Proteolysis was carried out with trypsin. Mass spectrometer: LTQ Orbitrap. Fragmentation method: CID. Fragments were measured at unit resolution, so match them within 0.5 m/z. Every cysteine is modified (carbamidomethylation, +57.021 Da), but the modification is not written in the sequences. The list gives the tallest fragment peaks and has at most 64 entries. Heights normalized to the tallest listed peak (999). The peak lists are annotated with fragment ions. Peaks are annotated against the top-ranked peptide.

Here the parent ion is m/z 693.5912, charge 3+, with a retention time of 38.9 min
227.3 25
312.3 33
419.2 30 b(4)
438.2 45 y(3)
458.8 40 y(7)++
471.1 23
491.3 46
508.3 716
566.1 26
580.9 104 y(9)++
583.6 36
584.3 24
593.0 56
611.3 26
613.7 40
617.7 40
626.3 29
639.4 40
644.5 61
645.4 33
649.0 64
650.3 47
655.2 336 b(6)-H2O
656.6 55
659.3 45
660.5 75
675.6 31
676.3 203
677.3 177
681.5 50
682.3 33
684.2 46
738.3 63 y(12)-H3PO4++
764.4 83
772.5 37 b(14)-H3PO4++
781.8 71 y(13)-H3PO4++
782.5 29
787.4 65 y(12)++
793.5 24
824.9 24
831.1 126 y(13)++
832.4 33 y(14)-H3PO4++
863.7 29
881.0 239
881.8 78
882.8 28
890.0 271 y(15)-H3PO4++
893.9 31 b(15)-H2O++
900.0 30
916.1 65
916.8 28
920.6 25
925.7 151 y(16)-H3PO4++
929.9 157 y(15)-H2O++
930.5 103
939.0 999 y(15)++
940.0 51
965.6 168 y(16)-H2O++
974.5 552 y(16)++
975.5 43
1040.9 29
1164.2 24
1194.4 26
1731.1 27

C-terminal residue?
The residue is lysine (K).

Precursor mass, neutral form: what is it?
(m/z − 1.00728) × 3 = 2077.752 Da.

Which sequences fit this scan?
  MADTSS(ph)MDEDFESDYKK | strong, 95%

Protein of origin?
Ubiquitin carboxyl-terminal hydrolase 32 (Usp32, F8VPZ3), residues 1583 to 1599.

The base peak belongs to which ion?
Ion y(15)++ is the peak at m/z 939.0: the last 15 residues (DTSSMDEDFESDYKK), charge 2+.